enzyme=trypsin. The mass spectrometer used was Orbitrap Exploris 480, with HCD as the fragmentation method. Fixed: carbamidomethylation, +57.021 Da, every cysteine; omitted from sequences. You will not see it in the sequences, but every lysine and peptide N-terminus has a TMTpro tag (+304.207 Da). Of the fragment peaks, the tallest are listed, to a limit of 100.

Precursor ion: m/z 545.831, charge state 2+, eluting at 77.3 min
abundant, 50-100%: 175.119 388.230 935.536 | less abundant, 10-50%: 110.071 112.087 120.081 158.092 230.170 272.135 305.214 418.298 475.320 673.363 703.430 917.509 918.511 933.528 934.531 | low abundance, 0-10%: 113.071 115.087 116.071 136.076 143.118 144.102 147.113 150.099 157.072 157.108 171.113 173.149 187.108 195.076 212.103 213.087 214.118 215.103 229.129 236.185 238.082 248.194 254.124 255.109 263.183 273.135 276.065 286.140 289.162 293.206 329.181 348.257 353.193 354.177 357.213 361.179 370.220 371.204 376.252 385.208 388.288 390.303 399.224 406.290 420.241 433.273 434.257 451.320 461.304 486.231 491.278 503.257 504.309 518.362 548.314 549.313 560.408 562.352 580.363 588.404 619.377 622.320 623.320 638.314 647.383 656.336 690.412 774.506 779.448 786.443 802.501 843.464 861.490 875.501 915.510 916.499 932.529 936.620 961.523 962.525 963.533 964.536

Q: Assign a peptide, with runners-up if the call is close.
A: LGIDVNR
Est. probability: 0.99
Close rivals: none close

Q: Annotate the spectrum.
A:
- 175.119: y1 +R
- 289.162: y2 +N
- 388.230: y3 +V
- 503.257: y4 +D
- 673.363: y6 +GI
- 418.298: b1 +L
- 475.320: b2 +G
- 588.404: b3 +I
- 703.430: b4 +D
- 802.501: b5 +V
- 157.108: y1-H2O
- 158.092: y1-NH3
- 272.135: y2-NH3
- 370.220: y3-H2O
- 371.204: y3-NH3
- 486.231: y4-NH3
- 656.336: y6-NH3
- 390.303: a1
- 560.408: a3
- 774.506: a5
- 286.140: internal GID
- 385.208: internal GIDV
- 112.087: R-NH3 immonium
- 305.214: whole tag

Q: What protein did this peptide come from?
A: Striatin-interacting protein 2 (STRIP2, Q9ULQ0), residues 559 to 565.

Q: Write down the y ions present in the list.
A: y1, y2, y3, y4 and y6.

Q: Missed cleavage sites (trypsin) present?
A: It has none.